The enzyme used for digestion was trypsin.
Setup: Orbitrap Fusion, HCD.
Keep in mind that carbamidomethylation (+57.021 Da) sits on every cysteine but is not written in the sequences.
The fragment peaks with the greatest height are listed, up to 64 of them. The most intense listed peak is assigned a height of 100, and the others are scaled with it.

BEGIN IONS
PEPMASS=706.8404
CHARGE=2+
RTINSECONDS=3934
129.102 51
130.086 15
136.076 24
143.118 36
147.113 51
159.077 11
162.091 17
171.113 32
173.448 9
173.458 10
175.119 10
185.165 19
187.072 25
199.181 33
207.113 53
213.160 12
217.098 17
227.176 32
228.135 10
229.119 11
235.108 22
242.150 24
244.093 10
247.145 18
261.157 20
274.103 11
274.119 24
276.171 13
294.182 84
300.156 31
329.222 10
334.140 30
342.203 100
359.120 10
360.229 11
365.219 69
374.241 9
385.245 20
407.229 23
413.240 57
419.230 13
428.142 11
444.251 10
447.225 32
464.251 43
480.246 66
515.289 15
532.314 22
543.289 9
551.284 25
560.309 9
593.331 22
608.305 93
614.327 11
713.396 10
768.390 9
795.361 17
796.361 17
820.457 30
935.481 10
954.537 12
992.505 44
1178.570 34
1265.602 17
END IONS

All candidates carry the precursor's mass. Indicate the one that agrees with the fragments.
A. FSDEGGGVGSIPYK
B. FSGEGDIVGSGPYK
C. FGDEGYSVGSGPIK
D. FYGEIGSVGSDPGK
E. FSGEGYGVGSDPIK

B

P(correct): 99%
What each peak is:
608.305 → y6+
207.113 → a2+
147.113 → y1+
129.102 → y1-H2O+
992.505 → y10+
464.251 → y4+
1178.570 → y12+
447.225 → y4-NH3+
820.457 → y8+
551.284 → y5+
136.076 → imm Y
274.119 → b3-H2O+
407.229 → y3+
235.108 → b2+
1265.602 → y13+
217.098 → b2-H2O+
130.086 → y1-NH3+
274.103 → int SGE
935.481 → y9+
244.093 → int GEG
359.120 → int GEGD